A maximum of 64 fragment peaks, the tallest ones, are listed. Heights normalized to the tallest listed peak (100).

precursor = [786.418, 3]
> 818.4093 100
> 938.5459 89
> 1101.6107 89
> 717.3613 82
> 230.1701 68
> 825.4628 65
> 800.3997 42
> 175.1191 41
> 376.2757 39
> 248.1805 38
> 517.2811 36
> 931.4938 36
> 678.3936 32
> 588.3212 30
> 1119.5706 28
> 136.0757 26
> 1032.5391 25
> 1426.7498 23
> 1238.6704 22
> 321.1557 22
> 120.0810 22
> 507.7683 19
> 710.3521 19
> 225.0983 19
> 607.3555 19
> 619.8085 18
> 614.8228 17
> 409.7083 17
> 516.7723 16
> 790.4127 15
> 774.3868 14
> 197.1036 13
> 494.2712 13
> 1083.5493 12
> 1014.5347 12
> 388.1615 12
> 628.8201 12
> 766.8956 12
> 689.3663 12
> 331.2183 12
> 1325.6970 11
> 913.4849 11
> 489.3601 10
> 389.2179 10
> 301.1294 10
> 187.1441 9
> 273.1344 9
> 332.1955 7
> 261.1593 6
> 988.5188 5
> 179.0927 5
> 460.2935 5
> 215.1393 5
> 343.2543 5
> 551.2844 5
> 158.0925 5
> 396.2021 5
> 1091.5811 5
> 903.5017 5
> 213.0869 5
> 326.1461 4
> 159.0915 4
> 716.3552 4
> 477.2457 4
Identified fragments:
- 120.0810: F immonium
- 136.0757: Y immonium
- 158.0925: y1-17
- 175.1191: y1
- 187.1441: int(TI-28)
- 197.1036: int(SH-28)
- 215.1393: int(TI)
- 225.0983: int(SH)
- 230.1701: whole tag
- 261.1593: int(LF)
- 273.1344: int(HY-28)
- 301.1294: int(HY)
- 321.1557: y2-17
- 326.1461: int(TSH)
- 331.2183: b1
- 332.1955: int(LFA)
- 388.1615: int(SHY)
- 389.2179: int(FALG)
- 477.2457: y4-17
- 494.2712: y4
- 517.2811: b3
- 588.3212: b4
- 607.3555: y5
- 619.8085: b10-18^2
- 628.8201: b10^2
- 678.3936: y6
- 689.3663: a5
- 710.3521: b11^2
- 717.3613: b5
- 766.8956: b12^2
- 790.4127: a6
- 800.3997: b6-18
- 818.4093: b6
- 825.4628: y7
- 903.5017: a7
- 913.4849: b7-18
- 931.4938: b7
- 938.5459: y8
- 1014.5347: b8-18
- 1032.5391: b8
- 1091.5811: a9
- 1101.6107: y9
- 1119.5706: b9
- 1238.6704: y10
- 1325.6970: y11
- 1426.7498: y12
Assignment: (+229.16)-TGEAETITSHYLFALGVYR, 99%
Mods: a TMT 6/10/11-plex tag on the N-terminus | Calculated monoisotopic mass: 2356.2266 Da | Explained intensity: 84% | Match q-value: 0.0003 | Source protein: ER lumen protein-retaining receptor 1 (KDELR1, P24390) | Protein positions: 141-159 | Residues the ladder does not order: G2-E3, G16-Y18

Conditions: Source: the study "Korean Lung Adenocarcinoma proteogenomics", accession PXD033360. Source organism: Homo sapiens. Conditions of this sample: material: lung tissue; clinical group: never-smoker lung adenocarcinoma without EGFR or ALK alteration; extract: tryptic peptides, high-pH reversed-phase fraction, global proteome; fraction: 8. The digest was prepared with trypsin. Peptides were fragmented with HCD and the spectra were recorded on Q Exactive.